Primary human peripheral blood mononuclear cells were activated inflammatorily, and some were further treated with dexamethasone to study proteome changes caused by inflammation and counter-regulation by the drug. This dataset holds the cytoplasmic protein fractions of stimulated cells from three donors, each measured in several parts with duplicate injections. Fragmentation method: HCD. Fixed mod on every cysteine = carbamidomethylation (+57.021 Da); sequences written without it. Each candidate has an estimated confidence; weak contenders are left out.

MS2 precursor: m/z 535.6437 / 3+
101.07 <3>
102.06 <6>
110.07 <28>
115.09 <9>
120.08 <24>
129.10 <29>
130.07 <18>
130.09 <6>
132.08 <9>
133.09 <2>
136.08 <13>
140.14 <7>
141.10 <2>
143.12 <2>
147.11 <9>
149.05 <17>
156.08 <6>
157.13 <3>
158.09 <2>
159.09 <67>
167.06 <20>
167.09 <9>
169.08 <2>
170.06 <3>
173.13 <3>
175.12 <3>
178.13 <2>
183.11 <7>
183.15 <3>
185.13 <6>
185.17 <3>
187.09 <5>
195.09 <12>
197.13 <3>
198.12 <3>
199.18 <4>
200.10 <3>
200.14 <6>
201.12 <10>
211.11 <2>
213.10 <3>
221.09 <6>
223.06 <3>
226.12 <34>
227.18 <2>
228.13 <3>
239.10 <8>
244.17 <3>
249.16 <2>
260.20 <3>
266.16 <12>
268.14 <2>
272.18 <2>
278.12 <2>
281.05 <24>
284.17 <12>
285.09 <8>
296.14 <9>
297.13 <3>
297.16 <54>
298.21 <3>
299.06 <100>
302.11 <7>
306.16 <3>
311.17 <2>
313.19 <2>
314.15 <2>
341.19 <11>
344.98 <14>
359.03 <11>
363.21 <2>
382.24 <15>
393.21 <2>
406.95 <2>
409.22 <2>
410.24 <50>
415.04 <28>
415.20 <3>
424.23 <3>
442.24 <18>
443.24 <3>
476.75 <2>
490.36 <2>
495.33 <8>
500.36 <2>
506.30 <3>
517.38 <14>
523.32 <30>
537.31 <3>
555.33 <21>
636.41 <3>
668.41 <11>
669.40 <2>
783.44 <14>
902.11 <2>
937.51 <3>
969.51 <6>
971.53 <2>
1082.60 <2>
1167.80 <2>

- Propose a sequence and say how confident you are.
    PQAIIIWDILTGHK | secure, 99%

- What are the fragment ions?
  immonium W at 159.09, b3 at 297.16, b4 at 410.24, b2 at 226.12, b5 at 523.32, y1-H2O at 129.10, immonium H at 110.07, y5 at 555.33, y4 at 442.24, a4 at 382.24, y7 at 783.44, y2 at 284.17, y2-H2O at 266.16, GH internal at 195.09, y6 at 668.41, y3 at 341.19, TGH internal at 296.14, GH-CO internal at 167.09, y1 at 147.11, a5 at 495.33, WD internal at 302.11, y1-NH3 at 130.09, AI internal at 185.13, II-CO internal at 199.18, IWD internal at 415.20, AI-CO internal at 157.13, a2 at 198.12, QA internal at 200.10, AII internal at 298.21, b8 at 937.51, b6 at 636.41, immonium Q at 101.07, y5-H2O at 537.31, y4-H2O at 424.23, b5-NH3 at 506.30, II internal at 227.18, LTGH internal at 409.22, y9 at 1082.60, QAI internal at 313.19, y8-NH3(2+) at 476.75, TGH-H2O internal at 278.12, b4-NH3 at 393.21

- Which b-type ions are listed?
  b2, b3, b4, b5, b6 and b8.